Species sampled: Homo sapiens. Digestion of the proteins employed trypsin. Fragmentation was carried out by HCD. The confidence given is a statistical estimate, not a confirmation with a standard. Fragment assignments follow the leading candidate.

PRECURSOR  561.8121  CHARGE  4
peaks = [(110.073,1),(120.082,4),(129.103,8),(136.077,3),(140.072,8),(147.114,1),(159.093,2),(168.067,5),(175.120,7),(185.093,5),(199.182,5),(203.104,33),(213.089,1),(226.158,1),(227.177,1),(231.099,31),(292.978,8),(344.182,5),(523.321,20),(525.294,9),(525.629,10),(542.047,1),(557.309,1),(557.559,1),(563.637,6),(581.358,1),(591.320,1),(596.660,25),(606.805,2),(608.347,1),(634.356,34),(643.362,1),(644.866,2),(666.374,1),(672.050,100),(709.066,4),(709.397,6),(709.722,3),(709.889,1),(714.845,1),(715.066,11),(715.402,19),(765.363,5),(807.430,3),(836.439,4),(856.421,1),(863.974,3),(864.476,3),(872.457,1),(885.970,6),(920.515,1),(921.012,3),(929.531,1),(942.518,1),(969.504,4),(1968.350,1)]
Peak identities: 175.120 is y1 +R | 523.321 is y8 2+ | 644.866 is y10 2+ +NE | 525.294 is y12 3+ +RE | 563.637 is y13 3+ +D | 596.660 is y14 3+ +V | 634.356 is y15 3+ +L | 672.050 is y16 3+ +L | 715.066 is y17 3+ +E | 231.099 is b2 +TE | 344.182 is b3 +L | 929.531 is y7-NH3 | 836.439 is y13-NH3 2+ | 885.970 is y14-NH3 2+ | 942.518 is y15-NH3 2+ | 213.089 is b2-H2O | 203.104 is a2 | 557.309 is prec-H2O 4+ | 557.559 is prec-NH3 4+ | 199.182 is internal-LL-CO | 227.177 is internal-LL | 120.082 is immonium F | 525.629 is y12 3+ 13C | 715.402 is y17 3+ 13C
Candidate: TELLVDRENEVRNFQLLR
Match confidence: very strong
Alternatives: none
Calculated mass: 2243.2022 Da
Explained intensity: 78%
Bonds covered: 9 of 17
Taxon: Homo sapiens